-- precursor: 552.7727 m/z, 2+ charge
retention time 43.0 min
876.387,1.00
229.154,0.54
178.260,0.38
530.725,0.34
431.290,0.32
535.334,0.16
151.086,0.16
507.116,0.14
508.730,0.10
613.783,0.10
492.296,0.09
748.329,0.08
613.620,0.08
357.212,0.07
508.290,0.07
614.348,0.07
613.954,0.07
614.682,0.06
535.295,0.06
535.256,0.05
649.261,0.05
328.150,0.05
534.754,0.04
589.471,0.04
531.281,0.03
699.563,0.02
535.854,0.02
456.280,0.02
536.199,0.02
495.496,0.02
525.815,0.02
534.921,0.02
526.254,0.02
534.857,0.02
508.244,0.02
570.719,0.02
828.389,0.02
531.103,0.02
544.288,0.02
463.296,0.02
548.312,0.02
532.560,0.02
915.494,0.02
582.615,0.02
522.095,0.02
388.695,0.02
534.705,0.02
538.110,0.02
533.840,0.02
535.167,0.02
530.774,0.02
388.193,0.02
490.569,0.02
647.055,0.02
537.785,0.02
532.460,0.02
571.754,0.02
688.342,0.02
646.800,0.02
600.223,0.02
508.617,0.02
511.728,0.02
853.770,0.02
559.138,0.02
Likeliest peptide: [+42.0106]-M[+15.9949]DTSRVQPI, 0.95
Modifications: acetylation on the N-terminus and oxidation on M1
Precursor error: +2.5 ppm
Intensity explained: 37%
Bonds covered: 4 of 8
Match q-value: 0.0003
Protein match: Small ribosomal subunit protein eS28 (RPS28, P62857)
Protein positions: 1-9
Precursor neutral mass: 1103.531 Da
Order not shown by the fragments: D2-R5, P8-I9
Fragment annotation: 876.387 -> b7, 229.154 -> y2, 748.329 -> b6, 357.212 -> y3, 649.261 -> b5, 456.280 -> y4, 915.494 -> y8

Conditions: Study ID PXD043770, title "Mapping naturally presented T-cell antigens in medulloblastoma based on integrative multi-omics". The material is from Homo sapiens. The sample: material: brain tumor tissue; clinical group: medulloblastoma; extract: HLA class I immunoprecipitation (W6/32). The peptides were measured without protease digestion. Instrument = Orbitrap Fusion Lumos; fragmentation = CID.